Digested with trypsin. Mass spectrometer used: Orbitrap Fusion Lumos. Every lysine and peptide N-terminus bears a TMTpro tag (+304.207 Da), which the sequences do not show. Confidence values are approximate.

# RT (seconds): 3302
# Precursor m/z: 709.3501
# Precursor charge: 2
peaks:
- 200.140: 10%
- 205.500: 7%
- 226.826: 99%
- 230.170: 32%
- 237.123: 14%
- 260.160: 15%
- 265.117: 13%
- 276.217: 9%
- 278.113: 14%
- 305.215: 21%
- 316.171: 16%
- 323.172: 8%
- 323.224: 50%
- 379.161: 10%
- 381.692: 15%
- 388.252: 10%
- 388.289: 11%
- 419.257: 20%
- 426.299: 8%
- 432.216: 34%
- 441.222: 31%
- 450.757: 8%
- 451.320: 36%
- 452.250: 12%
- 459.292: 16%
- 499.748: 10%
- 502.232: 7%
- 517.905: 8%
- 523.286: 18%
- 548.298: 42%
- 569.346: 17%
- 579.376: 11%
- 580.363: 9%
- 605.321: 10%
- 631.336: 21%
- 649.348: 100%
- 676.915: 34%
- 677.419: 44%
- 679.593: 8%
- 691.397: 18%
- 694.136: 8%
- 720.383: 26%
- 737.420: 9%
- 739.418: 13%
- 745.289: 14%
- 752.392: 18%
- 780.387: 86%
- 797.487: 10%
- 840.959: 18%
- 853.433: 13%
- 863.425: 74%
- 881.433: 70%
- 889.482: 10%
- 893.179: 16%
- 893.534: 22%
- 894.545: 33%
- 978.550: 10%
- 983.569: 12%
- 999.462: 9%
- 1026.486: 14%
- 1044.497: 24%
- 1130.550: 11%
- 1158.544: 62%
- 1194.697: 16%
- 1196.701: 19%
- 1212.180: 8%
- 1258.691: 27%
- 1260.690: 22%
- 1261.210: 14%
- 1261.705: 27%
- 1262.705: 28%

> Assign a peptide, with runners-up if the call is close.
#1 NETMTYNIQ, 0.99

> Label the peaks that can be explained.
y(2) 260.160; b(1) 419.257; b(2) 548.298; b(3) 649.348; b(4) 780.387; b(5) 881.433; b(6) 1044.497; b(7) 1158.544; b(3)-H2O 631.336; b(5)-H2O 863.425; b(6)-H2O 1026.486; a(4) 752.392; a(5) 853.433; a(7) 1130.550; internal TYN 379.161; cleaved tag 305.215

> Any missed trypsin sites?
None.

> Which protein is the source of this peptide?
General secretion pathway protein C (gspC, Q6MMM7), residues 296 to 304.

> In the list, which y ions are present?
y2.